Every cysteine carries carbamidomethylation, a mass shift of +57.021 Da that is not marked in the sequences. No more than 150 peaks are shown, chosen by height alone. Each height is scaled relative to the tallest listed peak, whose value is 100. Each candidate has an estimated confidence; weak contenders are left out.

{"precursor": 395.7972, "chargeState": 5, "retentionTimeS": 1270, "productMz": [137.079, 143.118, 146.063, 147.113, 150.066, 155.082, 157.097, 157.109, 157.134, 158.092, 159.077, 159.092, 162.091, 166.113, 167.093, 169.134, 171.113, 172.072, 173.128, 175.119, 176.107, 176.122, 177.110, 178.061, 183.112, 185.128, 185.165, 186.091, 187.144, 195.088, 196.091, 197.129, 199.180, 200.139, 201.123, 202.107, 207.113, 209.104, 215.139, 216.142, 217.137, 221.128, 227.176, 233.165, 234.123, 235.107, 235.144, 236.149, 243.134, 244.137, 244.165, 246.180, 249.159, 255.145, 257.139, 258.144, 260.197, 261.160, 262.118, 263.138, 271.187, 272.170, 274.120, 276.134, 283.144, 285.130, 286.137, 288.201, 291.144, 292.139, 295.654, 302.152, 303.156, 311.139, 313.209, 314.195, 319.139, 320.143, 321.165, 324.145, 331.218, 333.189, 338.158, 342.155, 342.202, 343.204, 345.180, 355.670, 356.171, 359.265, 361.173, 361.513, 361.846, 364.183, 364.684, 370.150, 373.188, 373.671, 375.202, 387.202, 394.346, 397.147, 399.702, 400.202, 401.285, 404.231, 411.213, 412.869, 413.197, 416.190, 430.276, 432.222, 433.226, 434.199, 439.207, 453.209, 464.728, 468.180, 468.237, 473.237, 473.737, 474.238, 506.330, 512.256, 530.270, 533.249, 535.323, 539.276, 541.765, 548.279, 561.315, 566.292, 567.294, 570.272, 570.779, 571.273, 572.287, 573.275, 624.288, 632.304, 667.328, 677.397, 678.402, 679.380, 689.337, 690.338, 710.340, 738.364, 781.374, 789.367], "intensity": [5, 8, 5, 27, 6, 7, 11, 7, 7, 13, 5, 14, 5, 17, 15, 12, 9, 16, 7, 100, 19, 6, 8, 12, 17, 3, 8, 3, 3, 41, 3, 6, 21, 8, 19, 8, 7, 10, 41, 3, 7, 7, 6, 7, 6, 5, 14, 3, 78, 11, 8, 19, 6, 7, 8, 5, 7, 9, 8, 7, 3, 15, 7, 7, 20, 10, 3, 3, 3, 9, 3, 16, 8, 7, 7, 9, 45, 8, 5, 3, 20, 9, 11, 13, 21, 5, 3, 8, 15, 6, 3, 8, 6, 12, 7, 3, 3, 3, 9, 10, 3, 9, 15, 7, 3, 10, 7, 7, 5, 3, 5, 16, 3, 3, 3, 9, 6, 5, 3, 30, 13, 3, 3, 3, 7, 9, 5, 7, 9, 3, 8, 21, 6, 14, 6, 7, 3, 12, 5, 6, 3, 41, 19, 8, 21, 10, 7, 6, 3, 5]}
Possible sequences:
  LEVYFSPGHFAHGSDRR: firm
Mods: none
Elemental formula: C89H127N27O25
Monoisotopic mass: 1973.9496 Da
Precursor error: -0.0 ppm
Bond coverage: 11 of 16
Order taken from the database: L1-E2, Y4-S6, G13-D15
Peak identities: 157.11 -> y1-18, 158.09 -> y1-17, 166.11 -> y2^2, 175.12 -> y1, 176.12 -> y1+i, 215.14 -> a2, 216.14 -> a2+i, 243.13 -> b2, 244.14 -> b2+i, 292.14 -> PGH internal, 295.65 -> y5^2, 313.21 -> y2-18, 314.20 -> y2-17, 331.22 -> y2, 342.16 -> GHF internal, 342.20 -> b3, 343.20 -> b3+i, 355.67 -> y6-17^2, 356.17 -> HFA internal, 361.51 -> y9^3, 361.85 -> y9^3+i, 364.18 -> y6^2, 364.68 -> y6^2+i, 397.15 -> HGSD internal, 399.70 -> y7^2, 400.20 -> y7^2+i, 412.87 -> y11^3, 416.19 -> GSDR internal, 439.21 -> PGHF internal, 473.24 -> y8^2, 473.74 -> y8^2+i, 474.24 -> y8^2+2i, 533.25 -> y9-17^2, 541.77 -> y9^2, 570.27 -> y10^2, 570.78 -> y10^2+i, 572.29 -> y5-18, 573.28 -> y5-17, 781.37 -> y7-17

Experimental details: Species sampled: Homo sapiens. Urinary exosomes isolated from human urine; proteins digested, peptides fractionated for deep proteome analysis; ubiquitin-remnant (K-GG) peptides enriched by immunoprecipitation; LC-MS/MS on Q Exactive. Sample details: material: urinary exosomes. Digestion: trypsin. These are HCD spectra.